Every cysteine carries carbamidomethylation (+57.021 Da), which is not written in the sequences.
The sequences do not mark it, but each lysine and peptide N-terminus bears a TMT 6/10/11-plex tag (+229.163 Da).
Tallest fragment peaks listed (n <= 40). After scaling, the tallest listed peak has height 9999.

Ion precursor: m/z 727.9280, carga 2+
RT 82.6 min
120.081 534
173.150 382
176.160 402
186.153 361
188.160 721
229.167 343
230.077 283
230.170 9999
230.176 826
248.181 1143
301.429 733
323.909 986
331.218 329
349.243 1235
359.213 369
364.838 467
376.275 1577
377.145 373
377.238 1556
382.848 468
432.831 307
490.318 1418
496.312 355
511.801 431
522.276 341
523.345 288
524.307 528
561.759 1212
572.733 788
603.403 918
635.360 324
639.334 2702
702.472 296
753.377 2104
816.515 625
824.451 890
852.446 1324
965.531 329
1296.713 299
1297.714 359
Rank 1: FFDNVINK (confident)
Molecular formula: C63[13C]8H109N13[15N]2O17; Calculated mass: 1453.8335 Da; Mass error: +5.5 ppm; Share of listed intensity explained: 69%; Cleavages seen: 7 of 7; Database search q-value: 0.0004; Source protein: TBC1 domain family member 8B (Tbc1d8b, A3KGB4); Protein positions: 708-715; Protein's organism: Mus musculus; Neutral mass: 1453.841 Da; Residues whose order the peaks leave open: none
Assignments: y1 = 376.275, y2 = 490.318, y3 = 603.403, y4 = 702.472, y5 = 816.515, b1 = 377.238, b2 = 524.307, b3 = 639.334, b4 = 753.377, b5 = 852.446, b6 = 965.531, a1 = 349.243, a2 = 496.312, a5 = 824.451, internal FDN = 377.145, imm(F) = 120.081, intact tag = 230.170

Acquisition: Sampled organism(s): Mus musculus. Insoluble proteome of hippocampus from 12-month-old wild-type and N40K transgenic mice (splicing-related Alzheimer's disease model) was profiled to find protein changes in insoluble fractions. Samples were TMT-multiplexed and fractionated by basic pH reverse-phase chromatography before LC-MS/MS. Recorded for this sample: run type: fraction series; material: hippocampus; time: 12 months of age; extract: RIPA-insoluble fraction (8 M urea, 2% SDS); tmt mix: wild type and N40K transgenic; fraction: 29. The protease here was trypsin. Peptides were fragmented with HCD and the spectra were recorded on Q Exactive HF.